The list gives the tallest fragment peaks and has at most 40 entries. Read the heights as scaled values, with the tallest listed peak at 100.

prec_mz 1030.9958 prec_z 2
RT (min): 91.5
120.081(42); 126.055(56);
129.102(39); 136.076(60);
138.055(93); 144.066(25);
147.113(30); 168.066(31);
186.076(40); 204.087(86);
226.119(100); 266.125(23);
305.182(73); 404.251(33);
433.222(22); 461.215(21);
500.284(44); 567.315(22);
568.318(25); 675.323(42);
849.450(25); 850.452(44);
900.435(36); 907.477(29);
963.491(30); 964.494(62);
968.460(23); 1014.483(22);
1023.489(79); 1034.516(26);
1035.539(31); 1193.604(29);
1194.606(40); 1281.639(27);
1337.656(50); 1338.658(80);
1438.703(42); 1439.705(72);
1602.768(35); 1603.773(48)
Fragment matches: 147.113 = y1 | 305.182 = y3 | 404.251 = y4 | 567.315 = y5 | 849.450 = y9 | 963.491 = y11 | 461.215 = b6 | 129.102 = y1-H2O | 433.222 = a6 | 120.081 = immonium F | 136.076 = immonium Y
Putative IDs:
* GAAGGFYTGSGTAGGPGGAYVGTK [0.90]
Modified residues: none; Formula: C90H133N25O31; Calculated monoisotopic mass: 2059.9599 Da; Matched intensity: 23%; Cleavages seen: 7 of 23; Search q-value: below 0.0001; Measured neutral mass: 2059.977 Da

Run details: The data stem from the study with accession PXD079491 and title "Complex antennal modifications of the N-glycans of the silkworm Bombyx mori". organism=Bombyx mori. Conditions of this sample: extract: HILIC glycopeptide enrichment, trypsin in-solution digest. Proteins were subjected to digestion with trypsin. Which instrument and fragmentation? Q Exactive HF and HCD.